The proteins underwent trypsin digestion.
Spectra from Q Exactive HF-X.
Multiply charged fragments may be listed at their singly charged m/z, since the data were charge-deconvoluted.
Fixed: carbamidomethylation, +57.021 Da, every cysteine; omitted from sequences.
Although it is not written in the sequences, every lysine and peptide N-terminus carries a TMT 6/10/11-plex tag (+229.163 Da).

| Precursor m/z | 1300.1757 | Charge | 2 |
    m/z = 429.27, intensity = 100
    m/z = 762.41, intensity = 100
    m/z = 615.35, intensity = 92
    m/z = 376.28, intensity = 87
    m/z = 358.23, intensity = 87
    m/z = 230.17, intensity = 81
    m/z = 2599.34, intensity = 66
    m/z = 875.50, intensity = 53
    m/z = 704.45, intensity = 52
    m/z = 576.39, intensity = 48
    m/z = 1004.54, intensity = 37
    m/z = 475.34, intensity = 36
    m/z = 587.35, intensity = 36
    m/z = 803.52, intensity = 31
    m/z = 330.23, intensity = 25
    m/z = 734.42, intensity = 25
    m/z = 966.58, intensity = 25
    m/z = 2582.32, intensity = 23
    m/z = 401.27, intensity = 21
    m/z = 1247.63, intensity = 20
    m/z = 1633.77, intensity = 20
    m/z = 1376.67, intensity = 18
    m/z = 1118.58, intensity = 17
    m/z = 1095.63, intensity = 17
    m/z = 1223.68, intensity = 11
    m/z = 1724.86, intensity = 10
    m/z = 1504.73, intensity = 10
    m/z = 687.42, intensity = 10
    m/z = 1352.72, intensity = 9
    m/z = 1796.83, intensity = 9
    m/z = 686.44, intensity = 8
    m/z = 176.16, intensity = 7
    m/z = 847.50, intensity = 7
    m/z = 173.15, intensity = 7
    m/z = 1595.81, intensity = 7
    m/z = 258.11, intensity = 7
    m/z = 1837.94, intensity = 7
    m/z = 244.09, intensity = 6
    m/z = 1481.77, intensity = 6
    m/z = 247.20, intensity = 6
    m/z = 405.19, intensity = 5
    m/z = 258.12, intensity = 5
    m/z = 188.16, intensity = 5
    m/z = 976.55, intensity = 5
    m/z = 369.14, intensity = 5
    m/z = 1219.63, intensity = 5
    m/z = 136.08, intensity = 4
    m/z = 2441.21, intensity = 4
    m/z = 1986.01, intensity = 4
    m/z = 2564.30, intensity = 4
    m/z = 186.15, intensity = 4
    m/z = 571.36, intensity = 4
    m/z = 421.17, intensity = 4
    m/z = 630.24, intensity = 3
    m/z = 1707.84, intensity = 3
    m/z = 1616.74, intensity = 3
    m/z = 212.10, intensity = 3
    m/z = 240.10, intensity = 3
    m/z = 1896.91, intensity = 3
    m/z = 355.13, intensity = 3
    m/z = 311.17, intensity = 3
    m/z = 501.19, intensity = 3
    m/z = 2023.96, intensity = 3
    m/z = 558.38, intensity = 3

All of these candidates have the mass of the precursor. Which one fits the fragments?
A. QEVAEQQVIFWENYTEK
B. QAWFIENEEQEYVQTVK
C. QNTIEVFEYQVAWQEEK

Answer B: QAWFIENEEQEYVQTVK.

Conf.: almost certain
Explained peaks: 376.28 is y1; 475.34 is y2; 576.39 is y3; 704.45 is y4; 803.52 is y5; 966.58 is y6; 1095.63 is y7; 1223.68 is y8; 1352.72 is y9; 1481.77 is y10; 1595.81 is y11; 1724.86 is y12; 1837.94 is y13; 358.23 is b1; 429.27 is b2; 615.35 is b3; 762.41 is b4; 875.50 is b5; 1004.54 is b6; 1118.58 is b7; 1247.63 is b8; 1376.67 is b9; 1504.73 is b10; 1633.77 is b11; 1796.83 is b12; 2023.96 is b14; 558.38 is y3-H2O; 686.44 is y4-H2O; 687.42 is y4-NH3; 1707.84 is y12-NH3; 1616.74 is b11-NH3; 330.23 is a1; 401.27 is a2; 587.35 is a3; 734.42 is a4; 847.50 is a5; 976.55 is a6; 1219.63 is a8; 2599.34 is p; 240.10 is internal EQ-H2O; 244.09 is internal EN; 258.11 is internal EQ; 258.12 is internal AW; 405.19 is internal AWF; 421.17 is internal QEY; 501.19 is internal NEEQ; 136.08 is immonium Y; 230.17 is intact tag